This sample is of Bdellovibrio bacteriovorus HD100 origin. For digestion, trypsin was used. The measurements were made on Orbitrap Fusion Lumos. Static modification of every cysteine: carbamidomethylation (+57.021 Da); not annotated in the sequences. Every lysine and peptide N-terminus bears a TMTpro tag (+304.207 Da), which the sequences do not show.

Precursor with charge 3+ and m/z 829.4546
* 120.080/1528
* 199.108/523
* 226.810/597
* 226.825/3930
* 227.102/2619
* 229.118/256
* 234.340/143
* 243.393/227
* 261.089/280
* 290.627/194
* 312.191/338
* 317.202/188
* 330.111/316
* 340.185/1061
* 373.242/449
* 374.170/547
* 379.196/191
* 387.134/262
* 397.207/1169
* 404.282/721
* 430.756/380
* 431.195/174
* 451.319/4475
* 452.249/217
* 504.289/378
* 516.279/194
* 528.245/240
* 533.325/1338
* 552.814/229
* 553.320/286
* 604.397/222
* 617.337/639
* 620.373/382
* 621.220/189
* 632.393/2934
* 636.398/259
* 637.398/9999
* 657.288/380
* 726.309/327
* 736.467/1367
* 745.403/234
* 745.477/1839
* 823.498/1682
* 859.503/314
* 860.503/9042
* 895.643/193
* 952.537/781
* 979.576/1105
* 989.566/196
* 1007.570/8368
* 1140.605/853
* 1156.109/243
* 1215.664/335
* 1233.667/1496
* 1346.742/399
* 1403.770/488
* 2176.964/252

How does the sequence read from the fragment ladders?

The precursor at m/z 829.4546 with charge 3+ has a neutral mass of 2485.342 Da.

We read the y series from the C-terminus, starting from water plus a proton (19.018):
y1 451.319: +432.301 = K(+304.21)
y2 637.398: +186.079 = W
y3 736.467: +99.069 = V
y4 823.498: +87.031 = S
y5 952.537: +129.039 = E
y7 1140.605: +188.068 = maybe G + M, or S + T; order not shown
From the last y ion to the whole peptide (MH+): 1345.74 = unidentified residues

Reading from the N-terminal end, the b series starts at a proton (1.007):
b1 404.282: +403.275 = V with the terminal +304.21
b2 533.325: +129.043 = E
b3 632.393: +99.068 = V
b4 745.477: +113.084 = L/I
b5 860.503: +115.026 = D
b6 1007.570: +147.067 = F
b8 1233.667: +226.097 = maybe E + P; order not shown
b9 1346.742: +113.075 = L/I
b10 1403.770: +57.028 = G

Between the cleavages of b 1403.770 and y 952.537, by the precursor mass: 131.05 = M

Result: VEVLDF{226.097}LGMESVWK, incomplete where a mass is shown. Any L could be I.

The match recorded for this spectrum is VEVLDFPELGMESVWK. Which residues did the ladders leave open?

226.097 Da is PE, whose residues add up to 226.095.
Its calculated mass is 2485.342 Da, and the precursor gives 2485.342.

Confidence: confident, 99%
Ion assignments: 120.08 imm. F; 199.11 internal PE-CO; 227.10 internal PE; 229.12 internal EV; 261.09 internal ME; 340.19 internal PEL; 374.17 internal FPE; 397.21 internal PELG; 404.28 b1; 431.20 internal ELGM; 451.32 y1; 528.25 internal PELGM; 533.33 b2; 604.40 a3; 620.37 y2-NH3; 632.39 b3; 637.40 y2; 657.29 internal PELGME; 736.47 y3; 745.48 b4; 823.50 y4; 860.50 b5; 952.54 y5; 979.58 a6; 989.57 b6-H2O; 1007.57 b6; 1140.61 y7; 1215.66 b8-H2O; 1233.67 b8; 1346.74 b9; 1403.77 b10